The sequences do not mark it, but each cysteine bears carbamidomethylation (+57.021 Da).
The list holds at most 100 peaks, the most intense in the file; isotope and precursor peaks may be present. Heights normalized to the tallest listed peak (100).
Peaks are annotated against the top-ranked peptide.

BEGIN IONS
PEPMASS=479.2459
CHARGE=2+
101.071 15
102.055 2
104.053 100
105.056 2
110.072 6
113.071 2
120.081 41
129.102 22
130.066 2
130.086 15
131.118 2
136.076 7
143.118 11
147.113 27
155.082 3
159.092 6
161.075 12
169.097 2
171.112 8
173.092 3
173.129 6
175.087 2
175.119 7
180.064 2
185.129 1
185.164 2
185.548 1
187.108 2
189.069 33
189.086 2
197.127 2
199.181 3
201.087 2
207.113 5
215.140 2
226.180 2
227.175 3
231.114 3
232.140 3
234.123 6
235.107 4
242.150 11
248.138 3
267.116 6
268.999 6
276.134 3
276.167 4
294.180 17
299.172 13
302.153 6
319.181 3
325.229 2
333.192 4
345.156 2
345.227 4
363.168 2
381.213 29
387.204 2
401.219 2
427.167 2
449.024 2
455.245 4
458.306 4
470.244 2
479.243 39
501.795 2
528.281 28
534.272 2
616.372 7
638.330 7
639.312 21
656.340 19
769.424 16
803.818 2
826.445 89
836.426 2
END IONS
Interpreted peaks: 147.113 y1 +K, 294.180 y2 +F, 381.213 y3 +S, 528.281 y4 +F, 656.340 y5 +Q, 769.424 y6 +L, 826.445 y7 +G, 189.069 b2 +MG, 302.153 b3 +L, 129.102 y1-H2O, 130.086 y1-NH3, 638.330 y5-H2O, 639.312 y5-NH3, 161.075 a2, 470.244 p-H2O++, 479.243 p++, 143.118 internal GL-CO, 171.112 internal GL, 207.113 internal FS-CO, 235.107 internal FS, 242.150 internal LQ, 248.138 internal QF-CO, 276.134 internal QF, 299.172 internal GLQ, 345.156 internal QFS-H2O, 363.168 internal QFS, 101.071 imm Q, 104.053 imm M, 120.081 imm F, 105.056 imm M iso1
Candidate sequences:
* MGLQFSFK: 0.99
PTMs: none | Mass error: -1.8 ppm | Backbone bonds with an ion: 7 of 7 | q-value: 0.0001 | From protein: Lysosomal-associated membrane protein 2 (lamp2, A0A2R8Q0I4) | Protein positions: 180-187 | Organism: Danio rerio | Order taken from the database: none

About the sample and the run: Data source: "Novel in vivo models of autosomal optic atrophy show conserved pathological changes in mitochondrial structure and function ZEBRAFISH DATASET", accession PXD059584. Sample species: Danio rerio. Sample conditions: material: larval heads. Proteolytic enzyme: trypsin. Spectra were acquired on Q Exactive. Note that fragments of known charge are reported as if singly charged.